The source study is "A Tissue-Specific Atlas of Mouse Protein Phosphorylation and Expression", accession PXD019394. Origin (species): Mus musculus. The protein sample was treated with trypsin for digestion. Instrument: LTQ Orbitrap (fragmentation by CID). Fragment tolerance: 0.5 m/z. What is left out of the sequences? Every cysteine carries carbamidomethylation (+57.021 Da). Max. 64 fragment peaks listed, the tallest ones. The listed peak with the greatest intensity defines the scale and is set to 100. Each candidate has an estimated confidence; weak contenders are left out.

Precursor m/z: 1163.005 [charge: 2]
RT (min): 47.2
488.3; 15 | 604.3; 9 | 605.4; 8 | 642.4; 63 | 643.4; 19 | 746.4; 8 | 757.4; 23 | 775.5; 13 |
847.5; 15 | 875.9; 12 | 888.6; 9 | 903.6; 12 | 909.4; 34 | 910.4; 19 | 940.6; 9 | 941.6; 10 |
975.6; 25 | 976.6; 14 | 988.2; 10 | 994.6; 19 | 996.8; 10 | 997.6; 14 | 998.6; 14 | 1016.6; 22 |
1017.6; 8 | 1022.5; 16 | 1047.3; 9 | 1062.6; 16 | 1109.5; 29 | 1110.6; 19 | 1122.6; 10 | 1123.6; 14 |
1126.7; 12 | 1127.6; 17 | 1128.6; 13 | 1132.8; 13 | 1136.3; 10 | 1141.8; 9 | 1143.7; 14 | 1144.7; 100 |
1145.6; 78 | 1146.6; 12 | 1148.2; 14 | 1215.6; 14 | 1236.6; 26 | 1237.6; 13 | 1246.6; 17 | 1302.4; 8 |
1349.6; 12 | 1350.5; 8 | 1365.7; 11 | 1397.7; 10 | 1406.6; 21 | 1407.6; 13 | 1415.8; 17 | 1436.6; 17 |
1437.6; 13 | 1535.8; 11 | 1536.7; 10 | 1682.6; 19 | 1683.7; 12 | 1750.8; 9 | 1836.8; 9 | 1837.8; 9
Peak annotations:
- 488.3: y4
- 746.4: y6
- 909.4: y7
- 1022.5: y8
- 1109.5: y9
- 1246.6: y10
- 1406.6: y11
- 1535.8: y12
- 1750.8: y14
- 875.9: y14^2
- 940.6: y15^2
- 1062.6: y17^2
- 1215.6: b10
- 1302.4: b11
- 1836.8: b15
- 1397.7: b12-H2O
- 910.4: y7 M+1
- 1110.6: y9 M+1
- 1407.6: y11 M+1
- 1536.7: y12 M+1
- 1837.8: b15 M+1
Candidates:
1. SLMLENTECHSIYEESPER via the M+1 peak: very likely
PTMs: only the fixed ones; Monoisotopic mass: 2323.0097 Da; Cleavages seen: 11 of 18; Species: Mus musculus; Measured neutral mass: 2323.995 Da (M+1 peak); Stretches of unproven order: S1-L2, M3-L4, N6-T7, S16-R19